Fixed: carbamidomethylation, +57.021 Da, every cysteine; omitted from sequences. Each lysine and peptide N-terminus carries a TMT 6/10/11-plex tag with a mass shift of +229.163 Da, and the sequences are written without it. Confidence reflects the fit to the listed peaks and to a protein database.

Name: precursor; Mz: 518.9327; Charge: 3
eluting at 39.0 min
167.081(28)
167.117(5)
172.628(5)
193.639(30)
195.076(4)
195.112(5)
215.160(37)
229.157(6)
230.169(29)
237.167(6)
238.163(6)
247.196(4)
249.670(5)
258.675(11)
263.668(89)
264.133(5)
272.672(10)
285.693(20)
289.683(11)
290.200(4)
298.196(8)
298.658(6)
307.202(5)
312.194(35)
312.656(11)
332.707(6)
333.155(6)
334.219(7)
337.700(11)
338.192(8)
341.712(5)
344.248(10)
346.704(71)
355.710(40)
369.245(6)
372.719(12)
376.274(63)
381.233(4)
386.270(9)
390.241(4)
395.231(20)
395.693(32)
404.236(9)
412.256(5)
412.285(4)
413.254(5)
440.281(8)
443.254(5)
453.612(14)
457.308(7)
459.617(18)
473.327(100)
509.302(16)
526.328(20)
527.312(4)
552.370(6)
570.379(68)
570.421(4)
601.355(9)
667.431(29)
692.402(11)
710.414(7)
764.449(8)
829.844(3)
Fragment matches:
473.327  y2
263.668  b3-H3PO4++
570.379  y3
376.274  y1
312.194  b4-H3PO4++
395.693  b5-H3PO4++
193.639  b1++
230.169  cleaved tag
667.431  y4
526.328  b3-H3PO4
285.693  y3++
312.656  b3++
386.270  b1
440.281  b2-NH3
457.308  b2
334.219  y4++
237.167  y2++
229.157  b2++
552.370  y3-H2O
195.112  PP internal
167.117  PP-CO internal
Sequence: RAS[Phospho]PS[Phospho]PPPK
Probability: 0.99
Chemical formula: C57[13C]8H111N15[15N]2O22P2; Monoisotopic mass: 1553.7774 Da; Matched intensity: 55%; Backbone bonds with an ion: 7 of 8; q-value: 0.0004; From protein: Serine/arginine repetitive matrix protein 1 (SRRM1, Q8IYB3); Observed mass: 1553.776 Da

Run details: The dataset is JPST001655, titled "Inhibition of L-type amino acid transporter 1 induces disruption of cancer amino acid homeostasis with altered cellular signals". Species: Homo sapiens. Tryptic phosphopeptides enriched by Fe(III)-IMAC, TMT 10-plex labeled, mixed, high pH C18 fractionated; nano LC-MS/MS on Q Exactive, MS2-based TMT quantitation. Sample details: material: biliary tract cancer cells; strain: KKU-055; time: 30 min; extract: Fe(III)-IMAC phosphopeptide enrichment. Proteins were cut into peptides with trypsin. Analysis was carried out on Q Exactive.